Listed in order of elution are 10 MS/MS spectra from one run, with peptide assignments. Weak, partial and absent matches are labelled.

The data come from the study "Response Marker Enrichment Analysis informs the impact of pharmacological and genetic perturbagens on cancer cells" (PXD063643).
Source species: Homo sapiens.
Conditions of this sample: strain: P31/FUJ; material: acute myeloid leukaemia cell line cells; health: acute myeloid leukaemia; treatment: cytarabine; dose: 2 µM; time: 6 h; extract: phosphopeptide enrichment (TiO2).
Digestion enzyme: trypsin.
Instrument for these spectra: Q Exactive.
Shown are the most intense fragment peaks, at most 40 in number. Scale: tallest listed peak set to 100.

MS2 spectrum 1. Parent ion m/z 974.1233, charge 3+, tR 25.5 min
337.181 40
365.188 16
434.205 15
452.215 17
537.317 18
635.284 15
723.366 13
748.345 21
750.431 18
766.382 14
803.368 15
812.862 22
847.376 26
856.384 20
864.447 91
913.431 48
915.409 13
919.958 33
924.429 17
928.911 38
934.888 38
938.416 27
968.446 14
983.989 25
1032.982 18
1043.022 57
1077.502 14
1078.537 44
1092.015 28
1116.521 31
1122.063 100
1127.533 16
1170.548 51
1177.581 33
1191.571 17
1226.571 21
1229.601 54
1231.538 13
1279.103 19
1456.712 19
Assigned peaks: 365.188 is b4+, 434.205 is b5-H2O+, 452.215 is b5+, 537.317 is y5-H3PO4+, 635.284 is y5+, 766.382 is y14-H3PO4++, 856.384 is y15-NH3++, 864.447 is y16-H3PO4++, 913.431 is y16++, 968.446 is precursor-NH3+++, 1032.982 is y18-NH3++, 1043.022 is y19-H3PO4++, 1077.502 is b11-H2O+, 1078.537 is y20-H3PO4++, 1092.015 is y19++, 1122.063 is y21-H3PO4++, 1127.533 is y20++, 1226.571 is y22-NH3++, 1229.601 is y23-H3PO4++
Likeliest peptide: (-17.03)-QGPVSQSATQQPVTADKQQGHEPVS(+79.97)PR [0.90]

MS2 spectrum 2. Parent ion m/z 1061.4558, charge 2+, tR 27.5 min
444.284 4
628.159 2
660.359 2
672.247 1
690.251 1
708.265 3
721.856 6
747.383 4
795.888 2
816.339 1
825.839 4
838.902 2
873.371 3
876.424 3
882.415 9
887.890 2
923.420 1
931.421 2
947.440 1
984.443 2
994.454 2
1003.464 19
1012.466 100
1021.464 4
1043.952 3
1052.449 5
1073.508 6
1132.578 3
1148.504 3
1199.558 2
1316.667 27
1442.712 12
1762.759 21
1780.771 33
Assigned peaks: 444.284 is y4+, 660.359 is y6+, 708.265 is b7-H3PO4+, 721.856 is y14-H3PO4++, 747.383 is y7+, 838.902 is y16-H3PO4++, 876.424 is y8+, 882.415 is y17-H3PO4++, 887.890 is y16++, 931.421 is y17++, 1012.466 is precursor-H3PO4++, 1052.449 is precursor-H2O++, 1132.578 is y10+, 1148.504 is b11-H3PO4+, 1316.667 is y12+, 1442.712 is y14-H3PO4+, 1780.771 is b17-H3PO4+
Likeliest peptide: MESSFGS(+79.97)PSKQESSESLPK [0.98]

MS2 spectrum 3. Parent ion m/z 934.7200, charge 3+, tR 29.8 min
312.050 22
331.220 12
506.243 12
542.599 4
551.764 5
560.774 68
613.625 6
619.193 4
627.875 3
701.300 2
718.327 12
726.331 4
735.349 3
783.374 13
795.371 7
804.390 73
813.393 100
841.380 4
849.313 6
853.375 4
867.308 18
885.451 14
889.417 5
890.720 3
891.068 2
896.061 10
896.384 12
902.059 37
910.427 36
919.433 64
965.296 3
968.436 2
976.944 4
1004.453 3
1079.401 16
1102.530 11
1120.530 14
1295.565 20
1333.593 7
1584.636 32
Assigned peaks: 331.220 is y2+, 551.764 is y9-H2O++, 560.774 is y9++, 718.327 is int PDPHRD, 804.390 is y13-H2O++, 813.393 is y13++, 867.308 is b8-H3PO4+, 902.059 is precursor-H3PO4+++, 910.427 is y15-H2O++, 919.433 is y15++, 965.296 is b8+, 968.436 is y16-NH3++, 976.944 is y16++, 1079.401 is b10-H3PO4+, 1102.530 is y9-H2O+, 1120.530 is y9+, 1584.636 is b14-H3PO4+
Likeliest peptide: FTGS(+79.97)FDDDPDPHRDPYGEEVDRR [0.35]; FT(+79.97)GSFDDDPDPHRDPYGEEVDRR [0.25]; other [0.40]
Positional isomers that this scan does not fully resolve.

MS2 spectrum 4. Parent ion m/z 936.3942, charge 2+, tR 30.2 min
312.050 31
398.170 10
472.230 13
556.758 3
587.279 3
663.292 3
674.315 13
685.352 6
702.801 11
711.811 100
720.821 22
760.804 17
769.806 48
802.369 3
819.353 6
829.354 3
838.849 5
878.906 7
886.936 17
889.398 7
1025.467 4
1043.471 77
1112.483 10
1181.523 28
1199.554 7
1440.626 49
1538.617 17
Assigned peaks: 556.758 is y11-H3PO4++, 587.279 is y5+, 674.315 is y6+, 720.821 is y15-H3PO4++, 760.804 is y15-H2O++, 769.806 is y15++, 802.369 is y7+, 819.353 is y16++, 889.398 is y8+, 1025.467 is y10-H2O+, 1043.471 is y10+, 1112.483 is y11-H3PO4+, 1440.626 is y15-H3PO4+, 1538.617 is y15+
Likeliest peptide: FSVPSGSS(+79.97)PGSQSDAEPR [0.85]; other [0.15]

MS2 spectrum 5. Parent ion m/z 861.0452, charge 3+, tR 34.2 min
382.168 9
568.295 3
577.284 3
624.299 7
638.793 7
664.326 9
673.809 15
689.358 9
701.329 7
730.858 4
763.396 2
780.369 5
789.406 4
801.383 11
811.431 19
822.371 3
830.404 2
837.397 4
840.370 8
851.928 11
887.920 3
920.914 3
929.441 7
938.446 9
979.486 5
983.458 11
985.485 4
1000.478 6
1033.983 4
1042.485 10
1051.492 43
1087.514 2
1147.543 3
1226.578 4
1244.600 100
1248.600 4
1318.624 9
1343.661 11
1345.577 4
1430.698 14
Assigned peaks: 382.168 is b5-H3PO4+, 577.284 is y5+, 664.326 is y6+, 780.369 is y14++, 801.383 is y7+, 837.397 is y15++, 887.920 is y16++, 929.441 is y8+, 938.446 is y17++, 983.458 is y9-NH3+, 1000.478 is y9+, 1042.485 is y19-H2O++, 1051.492 is y19++, 1147.543 is y10+, 1226.578 is y11-H2O+, 1244.600 is y11+, 1343.661 is y12+, 1430.698 is y13+
Likeliest peptide: SGS(+79.97)PAPETTNESVPFAQHSSLDSR [0.85]; S(+79.97)GSPAPETTNESVPFAQHSSLDSR [0.15]
Positional isomers that this scan does not fully resolve.

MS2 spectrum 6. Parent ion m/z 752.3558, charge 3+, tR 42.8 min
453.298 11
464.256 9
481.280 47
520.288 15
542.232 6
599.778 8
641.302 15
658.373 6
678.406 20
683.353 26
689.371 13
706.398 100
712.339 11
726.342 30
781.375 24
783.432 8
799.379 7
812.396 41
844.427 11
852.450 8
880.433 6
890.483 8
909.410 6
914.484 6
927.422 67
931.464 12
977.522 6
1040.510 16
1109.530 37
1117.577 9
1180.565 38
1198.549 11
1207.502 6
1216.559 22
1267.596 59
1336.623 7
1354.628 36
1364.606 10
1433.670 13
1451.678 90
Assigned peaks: 464.256 is b4-NH3+, 520.288 is y4+, 678.406 is a6+, 683.353 is y5+, 689.371 is b6-NH3+, 706.398 is b6+, 726.342 is y13-H3PO4++, 812.396 is y6+, 890.483 is b8+, 909.410 is y7-H2O+, 927.422 is y7+, 977.522 is b9+, 1040.510 is y8+, 1109.530 is y9-H3PO4+, 1117.577 is b11-H3PO4+, 1180.565 is y10-H3PO4+, 1207.502 is y9+, 1267.596 is y11-H3PO4+, 1354.628 is y12-H3PO4+, 1451.678 is y13-H3PO4+
Likeliest peptide: QRPVPQPSSAS(+79.97)LDEYTLMR [0.95]

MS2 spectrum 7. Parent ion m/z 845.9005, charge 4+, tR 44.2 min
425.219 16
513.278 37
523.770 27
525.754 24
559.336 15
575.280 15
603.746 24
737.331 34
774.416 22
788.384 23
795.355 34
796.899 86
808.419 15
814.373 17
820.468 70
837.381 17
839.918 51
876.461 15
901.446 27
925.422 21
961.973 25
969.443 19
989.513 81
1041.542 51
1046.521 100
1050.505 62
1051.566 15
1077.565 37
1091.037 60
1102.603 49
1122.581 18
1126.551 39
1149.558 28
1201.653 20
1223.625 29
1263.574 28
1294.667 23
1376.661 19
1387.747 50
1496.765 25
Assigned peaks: 425.219 is y3+, 525.754 is b9++, 575.280 is b10++, 774.416 is y6+, 839.918 is y15++, 989.513 is y8+, 1050.505 is b9+, 1102.603 is y9+, 1149.558 is b10+, 1201.653 is y10+, 1376.661 is b13-H3PO4+
Likeliest peptide: GNHVIRDEEVSS(+79.97)ADISSSSEVISQHLVSYR [0.45]; GNHVIRDEEVS(+79.97)SADISSSSEVISQHLVSYR [0.35]; other [0.20]
Positional isomers that this scan does not fully resolve.

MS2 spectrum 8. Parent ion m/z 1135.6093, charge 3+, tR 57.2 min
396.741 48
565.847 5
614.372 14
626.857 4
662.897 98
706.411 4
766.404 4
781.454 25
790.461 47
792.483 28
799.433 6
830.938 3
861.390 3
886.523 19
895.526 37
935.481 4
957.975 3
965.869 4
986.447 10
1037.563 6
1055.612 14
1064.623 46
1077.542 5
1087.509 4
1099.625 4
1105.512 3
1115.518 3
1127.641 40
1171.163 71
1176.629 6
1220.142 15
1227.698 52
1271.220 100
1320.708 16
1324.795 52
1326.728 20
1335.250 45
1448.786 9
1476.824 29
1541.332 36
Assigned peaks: 396.741 is y7++, 565.847 is y10++, 614.372 is y11++, 662.897 is y12++, 706.411 is y13++, 766.404 is b7+, 781.454 is y15-H2O++, 790.461 is y15++, 792.483 is y7+, 886.523 is y17-H2O++, 895.526 is y17++, 1055.612 is y20-H2O++, 1064.623 is y20++, 1127.641 is y22-H3PO4++, 1171.163 is y23-H3PO4++, 1176.629 is y22++, 1220.142 is y23++, 1227.698 is y24-H3PO4++, 1271.220 is y25-H3PO4++, 1324.795 is y12+, 1335.250 is y26-H3PO4++
Likeliest peptide: ILEGPQQSLSGS(+79.97)PLQPIPASPPPQIPPGLRPR [0.90]

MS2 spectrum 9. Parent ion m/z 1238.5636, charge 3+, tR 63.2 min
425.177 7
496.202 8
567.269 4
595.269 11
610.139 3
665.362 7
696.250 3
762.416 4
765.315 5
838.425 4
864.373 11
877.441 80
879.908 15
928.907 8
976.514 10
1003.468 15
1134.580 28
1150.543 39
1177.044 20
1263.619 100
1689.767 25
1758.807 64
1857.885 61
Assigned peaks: 496.202 is int PPDDA, 595.269 is int PPDDAV, 610.139 is int PS(+79.97)DDD, 665.362 is y5+, 877.441 is y7+, 879.908 is b16++, 928.907 is y16++, 976.514 is y8+, 1003.468 is b9+, 1134.580 is y10+, 1150.543 is b10+, 1177.044 is y22-H3PO4++, 1263.619 is b11+, 1758.807 is b16+, 1857.885 is b17+
Likeliest peptide: GTNVMVTHYFLPPDDAVPS(+79.97)DDDLGTVPDYNQLK [0.90]

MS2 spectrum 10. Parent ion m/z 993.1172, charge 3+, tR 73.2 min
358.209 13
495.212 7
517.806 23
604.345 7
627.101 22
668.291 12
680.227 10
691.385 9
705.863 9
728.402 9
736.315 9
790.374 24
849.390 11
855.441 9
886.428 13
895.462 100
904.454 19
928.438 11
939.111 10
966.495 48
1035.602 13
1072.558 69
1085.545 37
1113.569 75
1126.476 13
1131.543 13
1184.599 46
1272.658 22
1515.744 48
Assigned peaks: 358.209 is y3+, 604.345 is y5+, 691.385 is y6+, 790.374 is b7-H3PO4+, 895.462 is y8+, 966.495 is y9+, 1113.569 is y10+, 1184.599 is y11+
Likeliest peptide: LS(+79.97)YSDKNLIDSM(+15.99)DQSAFAGFSFVNPK [0.40]; LSYS(+79.97)DKNLIDSM(+15.99)DQSAFAGFSFVNPK [0.35]; LSYSDKNLIDS(+79.97)M(+15.99)DQSAFAGFSFVNPK [0.10]; other [0.15]
Positional isomers that this scan does not fully resolve.